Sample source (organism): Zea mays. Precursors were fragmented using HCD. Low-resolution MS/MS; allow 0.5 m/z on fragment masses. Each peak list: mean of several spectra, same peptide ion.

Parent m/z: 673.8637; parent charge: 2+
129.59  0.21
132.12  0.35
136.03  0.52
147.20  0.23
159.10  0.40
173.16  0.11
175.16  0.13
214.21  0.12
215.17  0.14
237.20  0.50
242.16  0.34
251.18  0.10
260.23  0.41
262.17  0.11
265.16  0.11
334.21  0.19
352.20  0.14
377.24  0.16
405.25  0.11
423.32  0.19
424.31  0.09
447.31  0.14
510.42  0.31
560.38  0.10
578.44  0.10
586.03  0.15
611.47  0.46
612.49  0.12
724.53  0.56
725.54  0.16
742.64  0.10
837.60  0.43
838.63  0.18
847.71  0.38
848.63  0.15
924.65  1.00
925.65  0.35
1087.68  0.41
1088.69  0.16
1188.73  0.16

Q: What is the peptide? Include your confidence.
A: SATYSLLTSYIK
Conf.: 0.99
Runners-up: none close

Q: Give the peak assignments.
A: 136.03 Imm-Y, 147.20 y1, 159.10 b2, 242.16 b3-H2O or y2-H2O, 260.23 b3 or y2, 405.25 b4-H2O, 423.32 b4 or y3, 510.42 y4, 586.03 y10-H2O^2, 611.47 y5, 612.49 y5 13C, 724.53 y6, 725.54 y6 13C, 837.60 y7, 838.63 y7 13C, 924.65 y8, 925.65 y8 13C, 1087.68 y9, 1088.69 y9 13C, 1188.73 y10

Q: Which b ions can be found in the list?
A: b2.

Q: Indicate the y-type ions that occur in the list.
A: y1, y4, y5, y6, y7, y8, y9 and y10.

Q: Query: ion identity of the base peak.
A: For m/z 924.65, the assignment is y8: the last 8 residues (SLLTSYIK), charge 1+.

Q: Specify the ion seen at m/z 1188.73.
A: That's y10 at m/z 1188.73, in other words the last 10 residues (TYSLLTSYIK), charge 1+.